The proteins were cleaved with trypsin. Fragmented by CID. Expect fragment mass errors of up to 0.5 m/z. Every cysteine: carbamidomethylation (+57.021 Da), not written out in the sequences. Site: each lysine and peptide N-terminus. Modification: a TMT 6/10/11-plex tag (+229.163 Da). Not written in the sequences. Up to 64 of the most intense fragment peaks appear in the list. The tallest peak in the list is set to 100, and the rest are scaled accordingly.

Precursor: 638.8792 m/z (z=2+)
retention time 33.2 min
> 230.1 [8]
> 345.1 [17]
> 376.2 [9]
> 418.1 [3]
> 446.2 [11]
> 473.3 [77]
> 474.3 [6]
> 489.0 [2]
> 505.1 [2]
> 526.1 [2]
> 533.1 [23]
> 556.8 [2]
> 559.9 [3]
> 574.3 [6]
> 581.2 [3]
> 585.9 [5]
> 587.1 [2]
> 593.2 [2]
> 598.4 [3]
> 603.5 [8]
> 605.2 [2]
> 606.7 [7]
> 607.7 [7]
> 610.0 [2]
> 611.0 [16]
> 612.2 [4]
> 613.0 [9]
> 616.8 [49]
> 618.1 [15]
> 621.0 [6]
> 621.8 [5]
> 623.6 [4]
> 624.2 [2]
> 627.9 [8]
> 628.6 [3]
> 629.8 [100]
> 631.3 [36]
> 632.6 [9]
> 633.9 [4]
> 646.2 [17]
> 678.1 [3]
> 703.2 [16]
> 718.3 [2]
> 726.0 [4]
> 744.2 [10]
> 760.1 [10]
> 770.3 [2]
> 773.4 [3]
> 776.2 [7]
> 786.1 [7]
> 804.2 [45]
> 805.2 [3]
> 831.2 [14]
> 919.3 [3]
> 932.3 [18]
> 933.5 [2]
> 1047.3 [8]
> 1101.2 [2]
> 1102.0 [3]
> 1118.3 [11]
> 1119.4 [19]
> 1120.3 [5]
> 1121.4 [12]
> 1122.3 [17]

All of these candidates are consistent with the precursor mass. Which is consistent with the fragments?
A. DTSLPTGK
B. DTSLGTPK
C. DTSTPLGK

Final answer: B, DTSLGTPK. Match counts for b and y ions: 9 for A, 13 for B and 8 for C.

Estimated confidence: high, 99%
Ion assignments: 376.2 (y1), 473.3 (y2), 574.3 (y3), 631.3 (y4), 744.2 (y5), 831.2 (y6), 932.3 (y7), 345.1 (b1), 446.2 (b2), 533.1 (b3), 646.2 (b4), 703.2 (b5), 804.2 (b6), 786.1 (b6-H2O), 418.1 (a2), 505.1 (a3), 629.8 (p-H2O++), 474.3 (y2 M+1), 805.2 (b6 M+1), 933.5 (y7 M+1)